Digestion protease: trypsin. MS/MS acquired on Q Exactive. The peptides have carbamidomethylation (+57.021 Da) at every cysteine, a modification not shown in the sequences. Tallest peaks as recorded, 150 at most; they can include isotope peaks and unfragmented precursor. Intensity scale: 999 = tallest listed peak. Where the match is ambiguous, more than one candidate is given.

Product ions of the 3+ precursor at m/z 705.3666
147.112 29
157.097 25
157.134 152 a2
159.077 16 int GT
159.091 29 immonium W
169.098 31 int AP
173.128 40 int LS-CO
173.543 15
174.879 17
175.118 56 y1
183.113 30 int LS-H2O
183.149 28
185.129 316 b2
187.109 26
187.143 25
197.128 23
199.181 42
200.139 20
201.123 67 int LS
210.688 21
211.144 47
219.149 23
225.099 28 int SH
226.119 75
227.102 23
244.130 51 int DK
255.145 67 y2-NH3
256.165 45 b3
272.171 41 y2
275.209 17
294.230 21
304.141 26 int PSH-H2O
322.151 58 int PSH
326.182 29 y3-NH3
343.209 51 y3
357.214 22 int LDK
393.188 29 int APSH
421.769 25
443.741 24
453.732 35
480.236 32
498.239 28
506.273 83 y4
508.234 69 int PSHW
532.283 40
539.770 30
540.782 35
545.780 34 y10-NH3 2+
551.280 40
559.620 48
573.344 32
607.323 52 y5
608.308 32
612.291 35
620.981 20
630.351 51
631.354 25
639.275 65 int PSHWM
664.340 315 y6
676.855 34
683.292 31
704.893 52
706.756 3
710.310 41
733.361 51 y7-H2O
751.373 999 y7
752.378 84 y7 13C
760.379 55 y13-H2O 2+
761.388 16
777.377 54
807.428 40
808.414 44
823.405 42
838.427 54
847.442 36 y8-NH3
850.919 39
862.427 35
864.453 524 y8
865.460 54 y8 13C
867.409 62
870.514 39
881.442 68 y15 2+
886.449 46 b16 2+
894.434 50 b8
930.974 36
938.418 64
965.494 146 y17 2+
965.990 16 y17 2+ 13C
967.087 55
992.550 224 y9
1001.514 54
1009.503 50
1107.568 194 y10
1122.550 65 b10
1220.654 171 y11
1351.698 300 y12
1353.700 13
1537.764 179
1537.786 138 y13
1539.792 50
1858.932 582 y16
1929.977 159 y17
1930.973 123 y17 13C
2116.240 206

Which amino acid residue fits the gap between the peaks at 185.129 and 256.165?
The distance between the peaks is 71.036, which fits the residue mass of alanine (A), 71.037.

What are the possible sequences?
LAAPSHWMLDKLSGTYAPR [99%]

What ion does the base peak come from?
The peak at m/z 751.373 is y7: the last 7 residues (SGTYAPR), charge 1+.

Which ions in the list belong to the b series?
b2, b3, b8, b10 and b16.